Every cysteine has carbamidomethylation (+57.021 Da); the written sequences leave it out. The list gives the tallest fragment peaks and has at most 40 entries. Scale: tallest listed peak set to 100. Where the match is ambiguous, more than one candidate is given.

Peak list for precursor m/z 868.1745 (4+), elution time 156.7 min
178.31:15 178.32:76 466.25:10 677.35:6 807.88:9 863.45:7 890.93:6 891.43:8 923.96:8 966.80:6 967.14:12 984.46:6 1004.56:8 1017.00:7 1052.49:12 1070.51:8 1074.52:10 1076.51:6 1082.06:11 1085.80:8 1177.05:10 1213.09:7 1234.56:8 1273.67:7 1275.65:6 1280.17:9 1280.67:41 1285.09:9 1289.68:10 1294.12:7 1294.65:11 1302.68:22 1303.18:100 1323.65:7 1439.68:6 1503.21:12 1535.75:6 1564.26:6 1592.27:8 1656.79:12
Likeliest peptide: FIMGNPLLTDTFHADRWDYLYSLQPGGGER (confidence 65%) / FIMGNPLLTDTFHADRWDYLYSIQPGGGER (confidence 25%)
The I/L forms fit the peaks equally well.
Precursor neutral mass: 3468.669 Da
Peak annotations under the best match:
178.31 15 ?
178.32 76 ?
466.25 10 c4
677.35 6 c6
807.88 9 ?
863.45 7 ?
890.93 6 z15(2+)
891.43 8 z15(2+) 13C
923.96 8 c16(2+)
966.80 6 b24(3+)
967.14 12 b24(3+) 13C
984.46 6 ?
1004.56 8 c9
1017.00 7 c17(2+)
1052.49 12 z18(2+)
1070.51 8 y28(3+)
1074.52 10 c18(2+)
1076.51 6 ?
1082.06 11 ?
1085.80 8 ?
1177.05 10 ?
1213.09 7 ?
1234.56 8 ?
1273.67 7 ?
1275.65 6 ?
1280.17 9 ?
1280.67 41 ?
1285.09 9 ?
1289.68 10 ?
1294.12 7 c21(2+)
1294.65 11 ?
1302.68 22 ?
1303.18 100 ?
1323.65 7 z12
1439.68 6 z13+H
1503.21 12 z26(2+)
1535.75 6 ?
1564.26 6 ?
1592.27 8 c28(2+)
1656.79 12 c29(2+)

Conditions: Experimental condition: organism: Homo sapiens; method: Orbitrap Fusion Lumos, trypsin digest, EThcD. Protease used: trypsin. Fragmentation by EThcD.